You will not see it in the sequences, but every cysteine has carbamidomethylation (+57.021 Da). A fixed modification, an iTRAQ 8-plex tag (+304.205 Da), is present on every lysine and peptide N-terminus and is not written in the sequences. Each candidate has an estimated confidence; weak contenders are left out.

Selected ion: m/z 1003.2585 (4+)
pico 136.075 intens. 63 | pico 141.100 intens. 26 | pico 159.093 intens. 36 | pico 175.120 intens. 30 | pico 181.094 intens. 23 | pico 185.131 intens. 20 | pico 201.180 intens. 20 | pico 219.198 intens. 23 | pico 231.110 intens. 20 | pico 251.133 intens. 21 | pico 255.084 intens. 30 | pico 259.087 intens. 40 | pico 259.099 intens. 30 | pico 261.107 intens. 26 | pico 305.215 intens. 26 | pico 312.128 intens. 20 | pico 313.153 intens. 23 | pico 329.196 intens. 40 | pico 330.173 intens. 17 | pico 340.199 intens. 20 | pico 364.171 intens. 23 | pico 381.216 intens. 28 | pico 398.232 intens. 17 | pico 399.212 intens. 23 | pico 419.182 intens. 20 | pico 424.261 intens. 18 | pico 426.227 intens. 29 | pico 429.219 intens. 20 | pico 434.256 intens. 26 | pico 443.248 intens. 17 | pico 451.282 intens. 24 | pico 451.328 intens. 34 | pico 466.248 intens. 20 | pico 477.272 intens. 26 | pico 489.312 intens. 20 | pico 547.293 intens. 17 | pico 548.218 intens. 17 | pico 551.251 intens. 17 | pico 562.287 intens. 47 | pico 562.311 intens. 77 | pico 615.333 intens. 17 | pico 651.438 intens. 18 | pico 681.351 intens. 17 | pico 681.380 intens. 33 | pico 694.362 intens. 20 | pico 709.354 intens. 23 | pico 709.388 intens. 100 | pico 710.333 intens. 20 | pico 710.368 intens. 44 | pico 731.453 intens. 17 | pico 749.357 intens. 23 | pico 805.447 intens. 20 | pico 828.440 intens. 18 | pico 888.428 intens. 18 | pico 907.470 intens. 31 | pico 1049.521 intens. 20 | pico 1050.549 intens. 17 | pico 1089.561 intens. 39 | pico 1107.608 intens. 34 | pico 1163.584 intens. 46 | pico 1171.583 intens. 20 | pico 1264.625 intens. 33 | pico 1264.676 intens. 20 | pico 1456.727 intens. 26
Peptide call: EQFPTLSYADFYQLAGVVAVEITGGPEIPFHPGR (confidence 90%)
Mods: only the fixed ones; Mass error: -12.9 ppm; Matched intensity: 43%; Backbone bonds with an ion: 12 of 33; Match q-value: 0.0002
Peak identities: 136.075 imm. Y; 175.120 y1; 305.215 intact tag; 313.153 internal TGGP; 329.196 y3; 434.256 b1; 443.248 internal VEIT; 466.248 y4; 562.287 internal PTLSY; 562.311 b2; 681.380 a3; 709.388 b3; 710.368 y6; 907.470 b5; 1089.561 y10-NH3; 1107.608 b7; 1163.584 y11; 1264.625 y12; 1456.727 b10

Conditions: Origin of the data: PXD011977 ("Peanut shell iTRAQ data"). The analysed material came from Arachis hypogaea. Recorded for this sample: run type: fraction series; material: shell; extract: high-pH reversed-phase peptide fraction; itraq channels: mixed treatment conditions. The enzyme used for digestion was trypsin. The measurements were made on TripleTOF 5600.